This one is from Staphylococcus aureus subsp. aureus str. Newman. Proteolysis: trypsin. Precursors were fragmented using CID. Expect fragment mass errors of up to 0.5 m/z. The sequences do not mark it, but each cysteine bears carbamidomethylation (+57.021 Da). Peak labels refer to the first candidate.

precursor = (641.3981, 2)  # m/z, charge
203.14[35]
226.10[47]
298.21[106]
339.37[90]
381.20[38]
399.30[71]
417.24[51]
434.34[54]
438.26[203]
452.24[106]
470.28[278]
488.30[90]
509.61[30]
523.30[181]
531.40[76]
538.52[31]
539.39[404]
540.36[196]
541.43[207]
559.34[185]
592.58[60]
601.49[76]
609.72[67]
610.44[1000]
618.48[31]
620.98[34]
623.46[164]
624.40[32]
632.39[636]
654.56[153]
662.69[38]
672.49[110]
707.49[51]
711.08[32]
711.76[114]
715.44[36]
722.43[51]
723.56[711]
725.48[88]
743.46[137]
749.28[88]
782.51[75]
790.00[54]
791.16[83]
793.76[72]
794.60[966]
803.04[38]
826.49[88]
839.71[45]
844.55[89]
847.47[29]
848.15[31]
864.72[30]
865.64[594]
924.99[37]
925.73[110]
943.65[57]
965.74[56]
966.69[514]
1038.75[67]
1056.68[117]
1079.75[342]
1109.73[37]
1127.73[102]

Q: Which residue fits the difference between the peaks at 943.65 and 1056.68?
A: Subtraction gives 113.03, which matches the residue mass of leucine or isoleucine (L/I) (113.08).

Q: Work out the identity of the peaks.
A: b2 (203.14); y2 (226.10); b3-H2O (298.21); y3 (339.37); b4-H2O (399.30); b4 (417.24); y4 (438.26); b5-H2O (470.28); b5 (488.30); y5 (539.39); y5+i (540.36); b6-H2O (541.43); b6 (559.34); y6-H2O (592.58); y6 (610.44); parent-H2O^2 (632.39); b7 (672.49); a8 (715.44); y7 (723.56); b8-H2O (725.48); b8 (743.46); y8 (794.60); b9-H2O (826.49); b9 (844.55); y9 (865.64); b10 (943.65); y10 (966.69); b11-H2O (1038.75); b11 (1056.68); y11 (1079.75); b12-H2O (1109.73); b12 (1127.73)

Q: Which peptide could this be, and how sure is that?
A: TTLTAAIATVLAK(+8.01) (99%)

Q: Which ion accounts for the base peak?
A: m/z 610.44, ion y6, the last 6 residues (ATVLAK), charge 1+.